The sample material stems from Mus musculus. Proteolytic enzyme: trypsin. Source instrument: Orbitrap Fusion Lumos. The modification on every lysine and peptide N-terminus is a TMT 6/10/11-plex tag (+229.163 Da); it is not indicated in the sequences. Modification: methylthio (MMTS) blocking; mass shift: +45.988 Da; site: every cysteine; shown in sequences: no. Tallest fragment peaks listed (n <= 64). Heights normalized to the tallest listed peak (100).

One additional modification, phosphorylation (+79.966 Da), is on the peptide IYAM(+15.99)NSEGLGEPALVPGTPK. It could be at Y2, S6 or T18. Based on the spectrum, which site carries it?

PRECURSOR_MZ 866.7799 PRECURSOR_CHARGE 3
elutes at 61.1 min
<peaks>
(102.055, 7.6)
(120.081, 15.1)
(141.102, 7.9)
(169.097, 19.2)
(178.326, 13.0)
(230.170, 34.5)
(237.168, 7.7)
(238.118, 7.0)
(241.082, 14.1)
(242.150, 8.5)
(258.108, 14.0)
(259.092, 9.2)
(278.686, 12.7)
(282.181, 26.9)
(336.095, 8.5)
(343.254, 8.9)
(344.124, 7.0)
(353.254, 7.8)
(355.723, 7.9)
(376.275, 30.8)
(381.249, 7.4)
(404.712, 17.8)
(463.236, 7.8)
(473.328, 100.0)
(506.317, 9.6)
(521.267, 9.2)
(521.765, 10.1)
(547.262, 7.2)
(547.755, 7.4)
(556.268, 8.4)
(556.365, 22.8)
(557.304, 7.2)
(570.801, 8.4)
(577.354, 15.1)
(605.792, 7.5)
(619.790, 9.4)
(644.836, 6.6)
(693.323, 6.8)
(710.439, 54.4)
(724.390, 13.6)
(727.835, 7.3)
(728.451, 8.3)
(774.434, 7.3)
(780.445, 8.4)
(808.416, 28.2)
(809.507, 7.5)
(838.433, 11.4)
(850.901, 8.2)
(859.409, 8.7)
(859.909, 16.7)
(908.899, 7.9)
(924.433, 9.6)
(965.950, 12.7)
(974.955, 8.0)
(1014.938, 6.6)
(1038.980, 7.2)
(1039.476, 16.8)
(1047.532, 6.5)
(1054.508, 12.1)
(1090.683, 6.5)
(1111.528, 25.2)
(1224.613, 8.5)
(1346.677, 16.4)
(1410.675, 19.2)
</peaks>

The modified residue is T18: IYAM(+15.99)NSEGLGEPALVPGT(+79.97)PK. When tested against y5 at 808.416, b8 at 1111.528 and b11 at 1410.675, the placement at T18 holds and the placement at S6 does not. y5 at 808.416, b8 at 1111.528 and b11 at 1410.675 will fit T18 but will not fit Y2.

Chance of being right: 99%
Explained peaks: 102.06 [E immonium] | 141.10 [PA-CO internal] | 169.10 [PA internal] | 230.17 [tag ion] | 237.17 [y2++] | 278.69 [y3-H3PO4++] | 282.18 [PAL internal] | 336.10 [PGT(+79.97) internal] | 343.25 [b1] | 355.72 [y5-H3PO4++] | 376.28 [y1] | 381.25 [PALV internal] | 404.71 [y5++] | 473.33 [y2] | 506.32 [b2] | 556.37 [y3-H3PO4] | 577.35 [b3] | 710.44 [y5-H3PO4] | 724.39 [b4] | 774.43 [b5-CH4SO] | 808.42 [y5] | 809.51 [y6-H3PO4] | 838.43 [b5] | 1047.53 [b8-CH4SO] | 1054.51 [b7] | 1090.68 [y9-H3PO4] | 1111.53 [b8] | 1224.61 [b9] | 1346.68 [b11-CH4SO] | 1410.68 [b11]